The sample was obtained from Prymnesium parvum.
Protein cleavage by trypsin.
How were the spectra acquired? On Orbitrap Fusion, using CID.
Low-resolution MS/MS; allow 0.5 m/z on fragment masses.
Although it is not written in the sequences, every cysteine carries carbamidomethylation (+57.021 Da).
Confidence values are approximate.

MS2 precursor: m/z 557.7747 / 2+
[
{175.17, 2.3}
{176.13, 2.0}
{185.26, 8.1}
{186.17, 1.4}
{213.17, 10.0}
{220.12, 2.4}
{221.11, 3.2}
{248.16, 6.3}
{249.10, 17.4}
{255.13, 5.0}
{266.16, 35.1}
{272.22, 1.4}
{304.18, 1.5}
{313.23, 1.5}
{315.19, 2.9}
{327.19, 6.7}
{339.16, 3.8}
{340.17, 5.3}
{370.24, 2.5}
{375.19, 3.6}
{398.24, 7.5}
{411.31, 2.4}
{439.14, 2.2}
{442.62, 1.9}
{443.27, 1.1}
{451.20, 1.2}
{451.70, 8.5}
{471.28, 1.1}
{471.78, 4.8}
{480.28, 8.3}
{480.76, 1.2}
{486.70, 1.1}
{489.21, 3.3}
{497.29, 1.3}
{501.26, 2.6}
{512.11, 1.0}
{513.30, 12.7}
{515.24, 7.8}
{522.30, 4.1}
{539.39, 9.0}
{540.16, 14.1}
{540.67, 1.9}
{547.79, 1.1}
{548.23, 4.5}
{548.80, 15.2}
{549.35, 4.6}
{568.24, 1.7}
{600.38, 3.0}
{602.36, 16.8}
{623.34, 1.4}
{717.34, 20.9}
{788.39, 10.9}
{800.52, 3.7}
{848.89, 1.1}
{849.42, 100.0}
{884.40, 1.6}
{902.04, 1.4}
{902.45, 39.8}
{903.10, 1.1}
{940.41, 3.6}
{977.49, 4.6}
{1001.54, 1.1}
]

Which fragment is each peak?
y1	175.17
a2	185.26
b2	213.17
y2	304.18
b3	327.19
a4	370.24
b4	398.24
y8^2+	451.70
y9^2+	501.26
b5	513.30
y4	515.24
precursor-H2O^2+	548.80
b6	600.38
y5	602.36
y6	717.34
y7	788.39
y8	902.45
b9	940.41

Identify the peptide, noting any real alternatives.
{"IVNADSPNER": "99%"}